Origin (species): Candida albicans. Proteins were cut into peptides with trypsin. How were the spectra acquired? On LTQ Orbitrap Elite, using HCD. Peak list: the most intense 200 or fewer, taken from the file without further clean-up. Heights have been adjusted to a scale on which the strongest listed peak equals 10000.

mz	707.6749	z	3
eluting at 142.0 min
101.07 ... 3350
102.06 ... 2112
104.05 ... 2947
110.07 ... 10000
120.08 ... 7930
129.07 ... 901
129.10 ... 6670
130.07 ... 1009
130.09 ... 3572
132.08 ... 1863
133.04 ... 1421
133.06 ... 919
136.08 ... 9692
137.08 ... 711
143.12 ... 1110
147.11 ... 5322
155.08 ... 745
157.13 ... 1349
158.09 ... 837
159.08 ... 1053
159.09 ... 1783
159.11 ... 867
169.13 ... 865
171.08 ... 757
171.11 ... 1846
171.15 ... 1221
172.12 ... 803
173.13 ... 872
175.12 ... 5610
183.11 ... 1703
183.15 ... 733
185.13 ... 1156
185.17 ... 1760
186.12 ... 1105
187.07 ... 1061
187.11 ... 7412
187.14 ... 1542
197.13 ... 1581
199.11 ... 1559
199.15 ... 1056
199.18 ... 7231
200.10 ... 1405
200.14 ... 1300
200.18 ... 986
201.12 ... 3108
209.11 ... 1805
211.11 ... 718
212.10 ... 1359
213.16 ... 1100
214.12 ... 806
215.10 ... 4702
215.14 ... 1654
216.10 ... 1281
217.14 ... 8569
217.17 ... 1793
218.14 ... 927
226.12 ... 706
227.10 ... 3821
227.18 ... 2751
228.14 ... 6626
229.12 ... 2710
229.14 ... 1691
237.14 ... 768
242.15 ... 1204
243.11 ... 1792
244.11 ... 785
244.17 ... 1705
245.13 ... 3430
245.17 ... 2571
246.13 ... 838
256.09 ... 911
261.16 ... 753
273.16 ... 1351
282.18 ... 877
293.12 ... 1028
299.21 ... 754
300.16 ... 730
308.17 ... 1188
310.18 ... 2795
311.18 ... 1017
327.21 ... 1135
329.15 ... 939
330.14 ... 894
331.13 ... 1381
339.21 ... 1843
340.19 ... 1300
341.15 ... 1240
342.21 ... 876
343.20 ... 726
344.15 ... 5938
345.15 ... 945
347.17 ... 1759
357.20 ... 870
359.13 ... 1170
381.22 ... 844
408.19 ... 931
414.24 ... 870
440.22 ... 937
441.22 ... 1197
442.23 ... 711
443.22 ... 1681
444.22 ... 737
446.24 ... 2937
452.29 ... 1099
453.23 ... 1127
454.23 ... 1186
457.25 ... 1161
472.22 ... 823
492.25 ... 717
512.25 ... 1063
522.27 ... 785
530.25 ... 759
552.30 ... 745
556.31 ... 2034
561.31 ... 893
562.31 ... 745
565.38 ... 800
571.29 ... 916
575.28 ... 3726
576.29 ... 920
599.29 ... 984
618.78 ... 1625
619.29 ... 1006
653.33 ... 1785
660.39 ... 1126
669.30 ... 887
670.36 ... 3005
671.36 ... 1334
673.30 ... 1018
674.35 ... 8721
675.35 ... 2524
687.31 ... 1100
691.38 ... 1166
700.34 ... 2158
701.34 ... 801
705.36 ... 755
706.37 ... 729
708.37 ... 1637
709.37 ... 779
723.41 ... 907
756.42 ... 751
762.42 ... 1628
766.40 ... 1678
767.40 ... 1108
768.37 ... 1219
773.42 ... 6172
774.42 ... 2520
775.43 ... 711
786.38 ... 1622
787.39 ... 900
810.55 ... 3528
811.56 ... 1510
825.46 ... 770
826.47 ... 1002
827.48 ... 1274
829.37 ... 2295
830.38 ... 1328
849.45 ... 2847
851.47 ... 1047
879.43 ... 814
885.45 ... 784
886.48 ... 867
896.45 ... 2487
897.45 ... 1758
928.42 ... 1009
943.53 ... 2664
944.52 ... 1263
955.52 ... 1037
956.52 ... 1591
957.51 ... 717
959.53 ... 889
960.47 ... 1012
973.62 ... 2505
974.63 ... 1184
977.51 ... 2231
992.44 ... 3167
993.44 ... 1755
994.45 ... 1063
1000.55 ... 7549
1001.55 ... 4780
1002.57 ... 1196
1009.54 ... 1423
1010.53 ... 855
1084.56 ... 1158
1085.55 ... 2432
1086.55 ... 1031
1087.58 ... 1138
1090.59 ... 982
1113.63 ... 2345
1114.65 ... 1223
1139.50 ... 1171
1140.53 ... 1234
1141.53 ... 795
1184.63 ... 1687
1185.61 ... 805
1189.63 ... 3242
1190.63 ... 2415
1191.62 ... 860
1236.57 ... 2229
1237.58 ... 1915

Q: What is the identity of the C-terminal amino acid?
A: Lysine (K)

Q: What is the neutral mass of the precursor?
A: The neutral mass is 2120.003 Da, from (m/z − 1.00728) × 3.

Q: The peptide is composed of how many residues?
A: The peptide has 18 residues.

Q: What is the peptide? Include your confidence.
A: VSQDWGLVPFYETSAMYK
Confidence in the match: 99%

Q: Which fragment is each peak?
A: 101.07 [immonium Q], 102.06 [immonium E], 104.05 [immonium M], 120.08 [immonium F], 129.10 [y1-H2O], 130.09 [y1-NH3], 136.08 [immonium Y], 137.08 [immonium Y isotope], 147.11 [y1], 159.09 [immonium W], 159.11 [a2], 187.11 [b2], 310.18 [y2], 331.13 [internal-SQD], 357.20 [internal-WGL], 359.13 [internal-DWG], 408.19 [internal-PFY], 441.22 [y3], 472.22 [internal-DWGL], 512.25 [y4], 599.29 [y5], 618.78 [y10^2+], 619.29 [y10^2+ isotope], 673.30 [b6], 700.34 [y6], 701.34 [y6 isotope], 768.37 [b7-H2O], 786.38 [b7], 829.37 [y7], 830.38 [y7 isotope], 885.45 [b8], 992.44 [y8], 993.44 [y8 isotope], 994.45 [y8 2nd isotope], 1139.50 [y9], 1236.57 [y10], 1237.58 [y10 isotope]